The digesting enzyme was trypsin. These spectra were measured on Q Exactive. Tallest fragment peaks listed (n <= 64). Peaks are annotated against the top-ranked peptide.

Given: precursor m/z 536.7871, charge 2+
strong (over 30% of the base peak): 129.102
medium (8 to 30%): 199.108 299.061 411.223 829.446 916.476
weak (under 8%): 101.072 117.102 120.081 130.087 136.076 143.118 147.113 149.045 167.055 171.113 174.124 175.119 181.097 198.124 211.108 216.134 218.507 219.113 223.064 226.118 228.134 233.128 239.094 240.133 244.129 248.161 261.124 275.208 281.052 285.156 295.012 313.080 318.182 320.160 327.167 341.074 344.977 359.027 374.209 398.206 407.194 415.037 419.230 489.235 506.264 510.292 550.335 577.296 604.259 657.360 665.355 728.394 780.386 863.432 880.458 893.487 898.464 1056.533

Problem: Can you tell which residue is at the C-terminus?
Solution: Lysine (K)

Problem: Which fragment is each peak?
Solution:
147.11: y1+
248.16: y2+
411.22: y3+
510.29: y4+
657.36: y5+
728.39: y6+
829.45: y7+
916.48: y8+
244.13: b2+
130.09: y1-NH3+
898.46: y8-H2O+
226.12: b2-H2O+
327.17: b3-H2O+
398.21: b4-H2O+
129.10: a1+
216.13: a2+
219.11: internal AF
318.18: internal AFV
320.16: internal TAF
407.19: internal STAF
419.23: internal TAFV
120.08: immonium F
136.08: immonium Y

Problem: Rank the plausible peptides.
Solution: (+57.02)-VSTAFVYTK (confidence 85%); or none of these (confidence 15%)

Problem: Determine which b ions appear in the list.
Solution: b2.

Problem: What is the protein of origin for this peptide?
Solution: Apolipoprotein B-100 (APOB, P04114), residues 3704 to 3712.

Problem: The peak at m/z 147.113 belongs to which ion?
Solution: m/z 147.113 corresponds to y1+, i.e. the last residue (K), charge 1+.

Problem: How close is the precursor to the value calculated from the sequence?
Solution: Calc. m/z 536.7873, error -0.4 ppm.